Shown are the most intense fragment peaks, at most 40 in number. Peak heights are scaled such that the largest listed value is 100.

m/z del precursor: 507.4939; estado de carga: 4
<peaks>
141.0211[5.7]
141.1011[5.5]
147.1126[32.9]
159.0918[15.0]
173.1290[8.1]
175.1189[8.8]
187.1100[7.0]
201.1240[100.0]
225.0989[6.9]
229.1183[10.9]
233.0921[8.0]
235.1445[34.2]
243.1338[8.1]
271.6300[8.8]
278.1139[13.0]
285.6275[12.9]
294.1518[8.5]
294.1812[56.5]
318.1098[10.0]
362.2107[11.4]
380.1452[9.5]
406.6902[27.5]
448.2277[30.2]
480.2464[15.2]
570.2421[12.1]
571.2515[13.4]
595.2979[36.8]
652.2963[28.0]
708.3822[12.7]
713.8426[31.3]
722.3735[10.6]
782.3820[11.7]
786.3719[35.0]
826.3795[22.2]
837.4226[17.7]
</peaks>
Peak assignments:
147.1126  y1
235.1445  a2
294.1812  y2
318.1098  internal MGE
480.2464  y4
652.2963  b11++
713.8426  y12++
782.3820  y13++
ID: VYNSHSLRADC(+57.02)LMGEFK, probability 90%
Mods: carbamidomethylation on C11; Theoretical neutral mass: 2025.9401 Da; From protein: Myoferlin (Myof, Q69ZN7); Position in protein: 265-281; Taxon: Mus musculus; Precursor neutral mass: 2025.946 Da; Residues whose order the peaks leave open: V1-S4, S6-C11, L12-M13, G14-E15

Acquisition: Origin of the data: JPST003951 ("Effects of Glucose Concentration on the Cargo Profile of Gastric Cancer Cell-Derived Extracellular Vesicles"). Organism of origin: Mus musculus. The study asks how glucose availability shapes the cargo of extracellular vesicles released by gastric cancer cells. GAN-KP mouse gastric cancer cells were cultured in normal glucose, high glucose or long-term high glucose (a model of chronic diabetes), and EVs from the conditioned media were profiled by proteomics and transcriptomics. Recorded for this sample: strain: GAN-KP gastric cancer cells; material: extracellular vesicles from conditioned medium. Digested with trypsin. Spectra were acquired on Q Exactive.